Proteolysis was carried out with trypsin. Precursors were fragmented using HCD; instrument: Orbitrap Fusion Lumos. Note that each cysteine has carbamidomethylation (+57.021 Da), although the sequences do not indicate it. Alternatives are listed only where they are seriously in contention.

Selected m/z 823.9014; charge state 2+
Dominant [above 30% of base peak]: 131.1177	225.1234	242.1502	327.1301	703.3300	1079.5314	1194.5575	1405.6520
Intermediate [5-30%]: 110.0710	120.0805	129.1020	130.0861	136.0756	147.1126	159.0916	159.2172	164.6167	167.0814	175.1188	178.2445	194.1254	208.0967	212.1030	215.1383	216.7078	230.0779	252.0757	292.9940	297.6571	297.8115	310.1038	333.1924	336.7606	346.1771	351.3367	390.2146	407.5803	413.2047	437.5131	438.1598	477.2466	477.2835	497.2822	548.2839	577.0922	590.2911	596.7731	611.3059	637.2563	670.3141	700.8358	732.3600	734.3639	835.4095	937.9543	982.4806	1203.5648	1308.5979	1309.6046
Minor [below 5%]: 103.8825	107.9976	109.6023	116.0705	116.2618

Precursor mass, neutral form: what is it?
Evaluating 2 × (m/z − 1.00728) gives 1645.788 Da.

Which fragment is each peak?
147.1126: y1+
333.1924: y2+
390.2146: y3+
477.2466: y4+
548.2839: y5+
734.3639: y6+
835.4095: y7+
982.4806: y8+
1079.5314: y9+
1194.5575: y10+
1308.5979: y11+
1405.6520: y12+
703.3300: y12++
242.1502: b2+
129.1020: y1-H2O+
130.0861: y1-NH3+
225.1234: b2-NH3+
212.1030: internal PN
230.0779: internal ND
327.1301: internal PND
346.1771: internal PFT
120.0805: immonium F
159.0916: immonium W
1309.6046: y11+ isotope

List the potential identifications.
LQPNDPFTWASGWK
P(correct): 99%

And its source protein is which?
Orotate phosphoribosyltransferase (pyrE, A0A2G9IHA2), residues 20 to 33.